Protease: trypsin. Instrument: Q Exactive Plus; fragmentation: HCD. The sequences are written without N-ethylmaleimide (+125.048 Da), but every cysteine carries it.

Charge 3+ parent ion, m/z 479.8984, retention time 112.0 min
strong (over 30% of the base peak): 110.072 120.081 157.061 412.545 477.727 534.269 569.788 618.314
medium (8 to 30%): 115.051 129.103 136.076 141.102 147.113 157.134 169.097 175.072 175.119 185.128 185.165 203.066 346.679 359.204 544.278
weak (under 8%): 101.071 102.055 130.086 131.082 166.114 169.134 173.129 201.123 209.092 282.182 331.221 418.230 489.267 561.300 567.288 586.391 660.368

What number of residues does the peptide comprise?
A total of 12 residues.

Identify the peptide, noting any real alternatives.
SDPAIFDMTERR (near certain, 99%)

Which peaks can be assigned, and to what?
m/z 102.055: immonium E
m/z 120.081: immonium F
m/z 141.102: PA-CO internal
m/z 157.134: AI-CO internal
m/z 166.114: y_2++
m/z 169.097: PA internal
m/z 175.072: a_2
m/z 175.119: y_1
m/z 185.128: AI internal
m/z 203.066: b_2
m/z 282.182: PAI internal
m/z 331.221: y_2
m/z 346.679: y_5++
m/z 412.545: y_10+++
m/z 477.727: y_7++
m/z 534.269: y_8++
m/z 544.278: PAIFD internal
m/z 569.788: y_9++
m/z 618.314: y_10++